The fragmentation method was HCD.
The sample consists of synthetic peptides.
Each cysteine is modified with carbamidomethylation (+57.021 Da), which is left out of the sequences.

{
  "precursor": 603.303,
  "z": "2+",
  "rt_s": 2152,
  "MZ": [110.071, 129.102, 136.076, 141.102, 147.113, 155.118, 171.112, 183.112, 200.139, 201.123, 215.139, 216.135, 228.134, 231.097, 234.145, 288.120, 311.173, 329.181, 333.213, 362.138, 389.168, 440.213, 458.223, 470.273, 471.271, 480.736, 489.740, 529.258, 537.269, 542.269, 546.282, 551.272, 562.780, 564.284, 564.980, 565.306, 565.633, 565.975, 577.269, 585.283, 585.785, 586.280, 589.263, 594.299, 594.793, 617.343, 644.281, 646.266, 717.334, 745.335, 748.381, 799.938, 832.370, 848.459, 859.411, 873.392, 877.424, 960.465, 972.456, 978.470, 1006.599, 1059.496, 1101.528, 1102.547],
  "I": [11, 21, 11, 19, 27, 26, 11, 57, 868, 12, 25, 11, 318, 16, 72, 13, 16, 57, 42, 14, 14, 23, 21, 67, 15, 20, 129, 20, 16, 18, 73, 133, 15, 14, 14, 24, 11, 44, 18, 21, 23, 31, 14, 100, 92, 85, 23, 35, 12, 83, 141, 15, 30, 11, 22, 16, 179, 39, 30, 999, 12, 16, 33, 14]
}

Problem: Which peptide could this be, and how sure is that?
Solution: NITEMFHVSK (confidence 0.99)

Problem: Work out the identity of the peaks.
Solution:
147.113: y1
234.145: y2
333.213: y3
470.273: y4
617.343: y5
748.381: y6
877.424: y7
978.470: y8
489.740: y8^2
546.282: y9^2
228.134: b2
329.181: b3
458.223: b4
589.263: b5
873.392: b7
972.456: b8
1059.496: b9
129.102: y1-18
216.135: y2-18
859.411: y7-18
960.465: y8-18
480.736: y8-18^2
311.173: b3-18
440.213: b4-18
200.139: a2
594.299: prec-18^2
594.793: prec-17^2
215.139: int(IT)
231.097: int(TE)
362.138: int(TEM)
110.071: Imm-H

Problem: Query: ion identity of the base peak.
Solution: Peak m/z 978.470 -> y8: the last 8 residues (TEMFHVSK), charge 1+.

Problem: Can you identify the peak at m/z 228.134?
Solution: m/z 228.134 is b2: the first 2 residues (NI), charge 1+.

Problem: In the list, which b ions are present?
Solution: b2, b3, b4, b5, b7, b8 and b9.